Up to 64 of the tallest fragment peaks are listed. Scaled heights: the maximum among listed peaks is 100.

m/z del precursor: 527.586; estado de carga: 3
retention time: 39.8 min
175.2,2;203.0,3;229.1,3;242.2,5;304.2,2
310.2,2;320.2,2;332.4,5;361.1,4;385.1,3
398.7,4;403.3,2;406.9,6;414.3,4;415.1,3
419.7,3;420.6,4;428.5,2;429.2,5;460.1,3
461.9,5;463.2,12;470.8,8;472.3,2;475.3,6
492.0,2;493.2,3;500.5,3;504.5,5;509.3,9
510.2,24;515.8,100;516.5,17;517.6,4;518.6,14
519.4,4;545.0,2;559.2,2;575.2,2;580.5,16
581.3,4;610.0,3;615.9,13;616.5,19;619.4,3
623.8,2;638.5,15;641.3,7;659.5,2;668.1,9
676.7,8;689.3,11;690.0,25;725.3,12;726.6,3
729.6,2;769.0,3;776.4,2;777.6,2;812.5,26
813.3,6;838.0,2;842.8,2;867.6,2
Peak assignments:
  175.2 y1
  229.1 b2
  406.9 y6^2+
  463.2 b9-H2O^2+
  470.8 y7^2+
  475.3 y3
  510.2 b5-H2O
  619.4 y10^2+
  638.5 y4
  641.3 b6
  668.1 y11-H2O^2+
  725.3 y5
  812.5 y6
  813.3 y6 iso1
Ranked matches:
1. NNDALLQSSYNWR (confident)
Formula: C68H101N21O23
Intensity explained: 28%
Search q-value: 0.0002

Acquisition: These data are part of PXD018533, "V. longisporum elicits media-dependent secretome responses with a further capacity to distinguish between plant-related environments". The sample derives from Verticillium longisporum. The sample: strain: Vl43; material: culture supernatant (exoproteome); medium: simulated xylem medium; time: 4 days in test medium after 4 days pre-culture. The protease here was trypsin. The instrument in this experiment was LTQ Orbitrap Velos; ions were fragmented by CID. Low-resolution MS/MS; allow 0.5 m/z on fragment masses.